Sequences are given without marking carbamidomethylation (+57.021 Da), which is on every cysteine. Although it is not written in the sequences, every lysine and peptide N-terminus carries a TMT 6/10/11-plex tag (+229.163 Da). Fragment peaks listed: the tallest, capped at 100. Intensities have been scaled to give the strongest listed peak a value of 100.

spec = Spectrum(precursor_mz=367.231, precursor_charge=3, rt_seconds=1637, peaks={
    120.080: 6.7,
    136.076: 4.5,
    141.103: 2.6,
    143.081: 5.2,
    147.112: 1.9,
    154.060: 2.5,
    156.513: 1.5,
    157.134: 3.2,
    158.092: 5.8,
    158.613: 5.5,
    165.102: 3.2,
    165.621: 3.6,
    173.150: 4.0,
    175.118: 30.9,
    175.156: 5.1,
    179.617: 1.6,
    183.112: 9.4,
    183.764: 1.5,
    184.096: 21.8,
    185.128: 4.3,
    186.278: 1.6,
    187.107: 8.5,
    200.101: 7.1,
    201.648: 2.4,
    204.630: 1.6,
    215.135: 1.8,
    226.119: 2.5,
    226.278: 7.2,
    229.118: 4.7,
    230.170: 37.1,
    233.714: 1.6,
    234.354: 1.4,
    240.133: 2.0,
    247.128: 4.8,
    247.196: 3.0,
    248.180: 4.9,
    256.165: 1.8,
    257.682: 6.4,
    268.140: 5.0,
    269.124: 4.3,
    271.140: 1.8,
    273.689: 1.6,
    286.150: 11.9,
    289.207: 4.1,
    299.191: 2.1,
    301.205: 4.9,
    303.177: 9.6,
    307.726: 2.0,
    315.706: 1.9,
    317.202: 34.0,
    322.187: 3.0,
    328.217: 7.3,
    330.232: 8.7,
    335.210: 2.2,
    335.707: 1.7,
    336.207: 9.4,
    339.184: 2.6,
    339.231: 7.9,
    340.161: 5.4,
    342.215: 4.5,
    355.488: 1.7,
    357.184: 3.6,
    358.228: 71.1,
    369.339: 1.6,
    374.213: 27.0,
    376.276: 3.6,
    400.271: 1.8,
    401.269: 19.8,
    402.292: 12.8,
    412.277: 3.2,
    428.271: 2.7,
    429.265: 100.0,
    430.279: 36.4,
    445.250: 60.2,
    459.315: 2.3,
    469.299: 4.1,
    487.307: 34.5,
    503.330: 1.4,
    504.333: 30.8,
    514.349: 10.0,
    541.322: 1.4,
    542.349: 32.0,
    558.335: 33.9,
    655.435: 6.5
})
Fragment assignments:
y1 +R 175.118
y2 +Q 303.177
y3 +A 374.213
y4 +A 445.250
y5 +L 558.335
b1 +Q 358.228
b2 +A 429.265
b3 +I 542.349
b4 +L 655.435
y1-NH3 158.092
y2-NH3 286.150
y3-NH3 357.184
a1 330.232
a2 401.269
a3 514.349
AA internal 143.081
AI-CO internal 157.134
AI internal 185.128
AQ internal 200.101
LAA internal 256.165
AAQ internal 271.140
cleaved tag 230.170
Likeliest peptide: QAILAAQR
Chance of being right: 99%
Formula: C45[13C]4H87N14[15N]O13
Calculated mass: 1098.6712 Da
Bonds covered: 7 of 7
Source protein: Endothelial differentiation-related factor 1 (EDF1, O60869)
Location: 26-33
Observed mass: 1098.671 Da
Order taken from the database: none

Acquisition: organism=Homo sapiens. Experimental condition: strain: SaOS-2; material: osteosarcoma cells; tmt mix: MST4 overexpression and empty vector control, three replicates each. Proteins were subjected to digestion with trypsin. Spectra were acquired by HCD fragmentation; the instrument was Orbitrap Fusion.